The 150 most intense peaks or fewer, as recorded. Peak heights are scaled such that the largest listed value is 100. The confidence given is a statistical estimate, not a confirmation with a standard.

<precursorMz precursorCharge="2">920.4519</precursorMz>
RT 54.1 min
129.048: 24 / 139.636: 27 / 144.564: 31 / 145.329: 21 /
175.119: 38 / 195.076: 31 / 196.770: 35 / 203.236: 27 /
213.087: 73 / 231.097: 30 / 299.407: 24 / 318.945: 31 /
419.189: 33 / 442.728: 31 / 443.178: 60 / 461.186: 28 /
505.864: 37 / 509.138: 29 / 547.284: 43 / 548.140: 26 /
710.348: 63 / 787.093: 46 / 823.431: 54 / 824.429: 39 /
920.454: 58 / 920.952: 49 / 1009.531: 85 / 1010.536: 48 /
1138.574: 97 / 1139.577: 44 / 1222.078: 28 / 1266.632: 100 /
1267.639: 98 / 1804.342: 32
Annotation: 175.119 -> y1 +R | 419.189 -> y3 +ED | 547.284 -> y4 +K | 710.348 -> y5 +Y | 823.431 -> y6 +L | 1009.531 -> y8 +SV | 1138.574 -> y9 +E | 1266.632 -> y10 +Q | 231.097 -> b2 +ET | 461.186 -> b4 +ET | 213.087 -> b2-H2O | 443.178 -> b4-H2O | 920.454 -> prec 2+ | 824.429 -> y6 isotope | 920.952 -> prec 2+ isotope | 1010.536 -> y8 isotope | 1139.577 -> y9 isotope | 1267.639 -> y10 isotope
Best match: ETETLQESVLYKEDR (prob. 0.99)
Formula: C78H126N20O31; Matched intensity: 68%; Cleavages seen: 10 of 14; Source protein: Palmitoyl-protein thioesterase 1 (ppt1, A0A8P4GG57); Position in protein: 265-279; Precursor neutral mass: 1838.889 Da

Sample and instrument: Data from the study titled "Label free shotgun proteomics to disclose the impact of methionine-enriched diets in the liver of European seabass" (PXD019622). Sample species: Dicentrarchus labrax. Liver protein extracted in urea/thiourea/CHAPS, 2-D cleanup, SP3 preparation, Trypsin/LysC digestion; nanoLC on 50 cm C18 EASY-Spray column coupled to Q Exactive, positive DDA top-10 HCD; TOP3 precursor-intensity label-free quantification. Protein digestion was performed with trypsin. Spectra were acquired on Q Exactive.